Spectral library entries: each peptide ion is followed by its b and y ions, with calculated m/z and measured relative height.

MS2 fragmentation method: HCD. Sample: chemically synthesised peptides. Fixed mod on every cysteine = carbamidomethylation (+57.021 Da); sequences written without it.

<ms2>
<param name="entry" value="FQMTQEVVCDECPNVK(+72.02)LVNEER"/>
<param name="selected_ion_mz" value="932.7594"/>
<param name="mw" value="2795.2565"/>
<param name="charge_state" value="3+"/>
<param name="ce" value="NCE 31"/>
<mz_array>1624.6440 1269.6797 1172.6270 1058.5841 963.4604 959.5156 864.3920 765.3236 759.3995 646.3155 636.2810 635.3435 586.8171 547.2471 529.7957 508.2224 480.2614 433.2041 407.1747 380.2034 304.1616 276.1343 175.1190</mz_array>
<intensity_array>1 97 10 17 22 100 36 21 89 70 12 54 2 84 1 16 12 14 15 4 32 56 41</intensity_array>
<annotation>"b(13)" "y(10)" "y(9)" "y(8)" "b(8)" "y(7)" "b(7)" "b(6)" "y(6)" "y(5)" "b(5)" "y(10)++" "y(9)++" "y(4)" "y(8)++" "b(4)" "y(7)++" "y(3)" "b(3)" "y(6)++" "y(2)" "b(2)" "y(1)"</annotation>
</ms2>

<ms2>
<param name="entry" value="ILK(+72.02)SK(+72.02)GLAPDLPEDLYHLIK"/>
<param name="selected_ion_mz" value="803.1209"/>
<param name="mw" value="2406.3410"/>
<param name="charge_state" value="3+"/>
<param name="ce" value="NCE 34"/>
<mz_array>1693.9159 1523.8104 1452.7733 1355.7206 1240.6936 1167.6620 1127.6095 1030.5568 955.5823 901.5142 884.5452 786.4872 771.4611 762.4089 726.8903 714.4396 673.4032 620.8505 564.3084 514.3235 510.3398 478.2948 442.7762 427.2915 386.2342 373.2809 260.1969 227.1754 187.1441 147.1128</mz_array>
<intensity_array>2 7 43 8 12 4 100 16 9 15 8 14 16 2 11 3 12 7 38 4 18 2 3 22 2 7 8 10 1 12</intensity_array>
<annotation>"y(15)" "y(13)" "y(12)" "y(11)" "y(10)" "b(10)" "y(9)" "y(8)" "b(8)" "y(7)" "b(7)" "y(6)" "b(6)" "y(13)++" "y(12)++" "b(5)" "y(5)" "y(10)++" "y(9)++" "b(4)" "y(4)" "b(8)++" "b(7)++" "b(3)" "b(6)++" "y(3)" "y(2)" "b(2)" "y(3)++" "y(1)"</annotation>
</ms2>

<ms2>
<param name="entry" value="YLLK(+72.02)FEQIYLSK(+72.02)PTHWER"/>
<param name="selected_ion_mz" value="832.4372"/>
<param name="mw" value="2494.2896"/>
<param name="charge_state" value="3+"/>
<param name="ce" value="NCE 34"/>
<mz_array>1501.7798 1388.6957 1225.6324 1112.5483 1053.5364 1025.5164 994.5244 953.4783 884.4820 825.4002 728.3475 694.8515 627.2997 613.3198 490.2408 413.2037 304.1616 277.1547 175.1190</mz_array>
<intensity_array>13 42 35 70 9 17 6 15 9 100 7 7 17 6 15 6 8 50 64</intensity_array>
<annotation>"y(11)" "y(10)" "y(9)" "y(8)" "y(15)++" "y(7)" "b(7)" "y(14)++" "b(13)++" "y(6)" "y(5)" "y(10)++" "y(4)" "y(9)++" "y(3)" "y(6)++" "y(2)" "b(2)" "y(1)"</annotation>
</ms2>

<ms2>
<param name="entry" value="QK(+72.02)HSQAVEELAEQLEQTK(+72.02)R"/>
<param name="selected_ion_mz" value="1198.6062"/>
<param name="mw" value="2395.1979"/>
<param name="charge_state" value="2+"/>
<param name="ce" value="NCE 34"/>
<mz_array>1930.9717 1843.9396 1715.8810 1644.8439 1545.7755 1416.7329 1287.6903 1174.6062 1103.5691 1034.5189 974.5266 851.4370 846.4680 752.3686 733.3839 681.3315 604.3413 553.2729 476.2827 466.2408 375.2350 329.1819 175.1190</mz_array>
<intensity_array>58 25 59 66 100 44 64 88 51 22 46 20 44 45 35 27 49 27 29 80 22 25 76</intensity_array>
<annotation>"y(16)" "y(15)" "y(14)" "y(13)" "y(12)" "y(11)" "y(10)" "y(9)" "y(8)" "y(17)++" "y(7)" "b(7)" "y(6)" "b(6)" "y(5)" "b(5)" "y(4)" "b(4)" "y(3)" "b(3)" "y(2)" "b(2)" "y(1)"</annotation>
</ms2>

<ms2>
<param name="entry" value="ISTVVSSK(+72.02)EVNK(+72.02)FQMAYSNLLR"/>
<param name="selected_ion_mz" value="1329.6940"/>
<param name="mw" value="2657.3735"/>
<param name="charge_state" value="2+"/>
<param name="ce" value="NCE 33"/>
<mz_array>1985.0161 1784.9000 1655.8574 1556.7889 1442.7461 1416.7581 1242.6382 1242.6300 1095.5615 967.5030 836.4625 765.4254 602.3621 515.3300 401.2871 401.2395 302.1711 288.2030 201.1234 175.1190</mz_array>
<intensity_array>16 48 58 100 40 12 88 88 77 72 44 49 52 20 15 29 13 21 19 50</intensity_array>
<annotation>"y(15)" "y(14)" "y(13)" "y(12)" "y(11)" "b(12)" "b(21)++" "y(10)" "y(9)" "y(8)" "y(7)" "y(6)" "y(5)" "y(4)" "y(3)" "b(4)" "b(3)" "y(2)" "b(2)" "y(1)"</annotation>
</ms2>

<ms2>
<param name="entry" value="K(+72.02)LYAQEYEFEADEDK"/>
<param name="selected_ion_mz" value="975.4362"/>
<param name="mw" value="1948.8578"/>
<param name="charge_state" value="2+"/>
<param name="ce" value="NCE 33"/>
<mz_array>1636.6649 1473.6016 1274.5059 1145.4634 982.4000 853.3574 706.2890 676.3665 577.2464 548.3079 506.2093 477.2708 314.2074 262.1397 147.1128</mz_array>
<intensity_array>21 31 31 28 27 42 33 15 43 13 52 64 100 16 29</intensity_array>
<annotation>"y(13)" "y(12)" "y(10)" "y(9)" "y(8)" "y(7)" "y(6)" "b(5)" "y(5)" "b(4)" "y(4)" "b(3)" "b(2)" "y(2)" "y(1)"</annotation>
</ms2>

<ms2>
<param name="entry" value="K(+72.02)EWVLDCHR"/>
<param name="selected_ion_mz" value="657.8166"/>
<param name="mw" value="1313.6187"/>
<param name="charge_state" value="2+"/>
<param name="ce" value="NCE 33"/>
<mz_array>1114.5099 728.3978 615.3137 516.2453 330.1660 312.1779 175.1190</mz_array>
<intensity_array>4 2 11 72 100 13 63</intensity_array>
<annotation>"y(8)" "b(5)" "b(4)" "b(3)" "b(2)" "y(2)" "y(1)"</annotation>
</ms2>

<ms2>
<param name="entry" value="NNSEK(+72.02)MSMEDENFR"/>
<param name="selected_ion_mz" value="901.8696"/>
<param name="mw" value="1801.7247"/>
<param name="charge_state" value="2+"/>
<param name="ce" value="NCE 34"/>
<mz_array>1574.6461 1487.6141 1358.5715 1158.4554 1027.4149 940.3829 809.3424 680.2998 565.2729 445.1678 436.2303 322.1874 316.1252 229.0931 175.1190</mz_array>
<intensity_array>19 18 40 88 100 23 19 23 30 11 21 10 15 41 54</intensity_array>
<annotation>"y(12)" "y(11)" "y(10)" "y(9)" "y(8)" "y(7)" "y(6)" "y(5)" "y(4)" "b(4)" "y(3)" "y(2)" "b(3)" "b(2)" "y(1)"</annotation>
</ms2>

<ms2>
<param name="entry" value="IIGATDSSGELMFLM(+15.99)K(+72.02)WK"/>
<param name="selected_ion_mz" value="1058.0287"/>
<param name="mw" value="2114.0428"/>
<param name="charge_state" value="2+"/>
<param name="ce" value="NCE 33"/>
<mz_array>1544.7488 1071.5366 940.4961 793.4277 680.3436 533.3082 333.1921 284.1969 227.1754 147.1128</mz_array>
<intensity_array>53 29 53 44 54 45 40 100 97 73</intensity_array>
<annotation>"y(12)" "y(7)" "y(6)" "y(5)" "y(4)" "y(3)" "y(2)" "b(3)" "b(2)" "y(1)"</annotation>
</ms2>

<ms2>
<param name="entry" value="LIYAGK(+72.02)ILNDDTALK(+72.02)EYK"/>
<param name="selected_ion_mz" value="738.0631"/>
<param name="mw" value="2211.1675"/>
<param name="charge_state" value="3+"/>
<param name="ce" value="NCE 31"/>
<mz_array>1494.7686 1381.6846 1288.6783 1268.6005 1154.5576 1058.6245 1039.5306 993.5070 944.5815 924.5037 831.4974 823.4560 752.4189 718.4134 639.3348 587.3293 518.2973 461.2758 439.2187 416.2524 390.2387 376.7131 359.7103 310.1761 227.1754 147.1128</mz_array>
<intensity_array>9 42 1 72 47 5 53 5 10 44 63 60 100 93 70 9 8 30 46 1 20 19 10 45 95 29</intensity_array>
<annotation>"y(12)" "y(11)" "b(11)" "y(10)" "y(9)" "b(9)" "y(8)" "y(16)++" "b(8)" "y(7)" "b(7)" "y(6)" "y(5)" "b(6)" "y(4)" "b(10)++" "b(5)" "b(4)" "y(3)" "b(7)++" "b(3)" "y(5)++" "b(6)++" "y(2)" "b(2)" "y(1)"</annotation>
</ms2>